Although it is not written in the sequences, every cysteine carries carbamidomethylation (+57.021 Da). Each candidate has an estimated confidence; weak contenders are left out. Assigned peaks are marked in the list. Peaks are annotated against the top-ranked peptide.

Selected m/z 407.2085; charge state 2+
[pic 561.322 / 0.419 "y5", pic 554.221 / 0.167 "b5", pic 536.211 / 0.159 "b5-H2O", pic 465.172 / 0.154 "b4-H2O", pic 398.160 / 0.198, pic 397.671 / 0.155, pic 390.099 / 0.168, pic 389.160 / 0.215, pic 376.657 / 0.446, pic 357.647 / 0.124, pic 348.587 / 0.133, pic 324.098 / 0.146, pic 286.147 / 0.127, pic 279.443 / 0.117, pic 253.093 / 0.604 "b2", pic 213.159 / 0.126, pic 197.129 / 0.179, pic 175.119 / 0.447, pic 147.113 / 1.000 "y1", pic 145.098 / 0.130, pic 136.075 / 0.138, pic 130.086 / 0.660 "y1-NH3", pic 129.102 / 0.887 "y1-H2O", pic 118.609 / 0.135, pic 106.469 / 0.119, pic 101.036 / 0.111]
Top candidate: DHETALK
Certainty: probable
Modifications: none
Formula: C34H56N10O13
Calculated monoisotopic mass: 812.4028 Da
Intensity explained: 56%
Bond coverage: 3 of 6
Precursor neutral mass: 812.402 Da
Stretches of unproven order: D1-H2, E3-A5

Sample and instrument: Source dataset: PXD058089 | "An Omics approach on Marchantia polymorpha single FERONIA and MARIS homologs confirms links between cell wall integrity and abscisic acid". The sample analysed here came from Marchantia polymorpha. Sample details: run type: fraction series; material: thallus with rhizoids; pooled conditions: Tak-1, Tak-2, Mpfer-1, Mpmri-1; extract: strong cation exchange fractionation; fraction: SCX fraction 5. Protease used: trypsin. Acquisition: HCD on Q Exactive Plus.